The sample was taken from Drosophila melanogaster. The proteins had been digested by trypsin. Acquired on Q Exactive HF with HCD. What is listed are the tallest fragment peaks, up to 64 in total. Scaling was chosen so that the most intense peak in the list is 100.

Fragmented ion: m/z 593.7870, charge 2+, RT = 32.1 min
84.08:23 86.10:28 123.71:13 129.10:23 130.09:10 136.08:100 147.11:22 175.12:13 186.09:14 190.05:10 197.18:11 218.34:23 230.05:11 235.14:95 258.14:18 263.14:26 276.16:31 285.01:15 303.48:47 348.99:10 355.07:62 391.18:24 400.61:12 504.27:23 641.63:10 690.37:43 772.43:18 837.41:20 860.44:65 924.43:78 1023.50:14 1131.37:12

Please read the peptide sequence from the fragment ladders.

The precursor's neutral mass is 1185.559 Da, given m/z 593.7870 and charge 2+.

Starting from water plus a proton (19.018), the y series reads from the C-terminus:
y1 147.11: +128.09 = K
y2 276.16: +129.05 = E
y3 391.18: +115.02 = D
y4 504.27: +113.09 = L/I
y6 690.37: +186.10 = perhaps S + V (order unknown)
y7 837.41: +147.04 = M(+15.99)
y8 924.43: +87.02 = S
From the last y ion to the intact peptide (MH+): 262.14 = perhaps V + Y (order unknown)

So far the sequence reads <262.14>SM[Oxidation]<186.10>LDEK, with masses in place of the unread parts. L stands for leucine or isoleucine, which have the same mass.

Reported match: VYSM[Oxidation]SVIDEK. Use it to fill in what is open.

Gap 262.14 -> VY (262.132)
Gap 186.10 -> SV (186.100)
Calculated mass 1185.559 Da; observed 1185.559 Da.

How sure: firm
Labelled peaks: 147.11 = y1, 276.16 = y2, 391.18 = y3, 504.27 = y4, 690.37 = y6, 837.41 = y7, 924.43 = y8, 263.14 = b2, 129.10 = y1-H2O, 130.09 = y1-NH3, 258.14 = y2-H2O, 860.44 = y8-CH4SO, 1023.50 = y9-CH4SO, 235.14 = a2, 84.08 = Imm-K-NH3, 86.10 = Imm-L/I, 136.08 = Imm-Y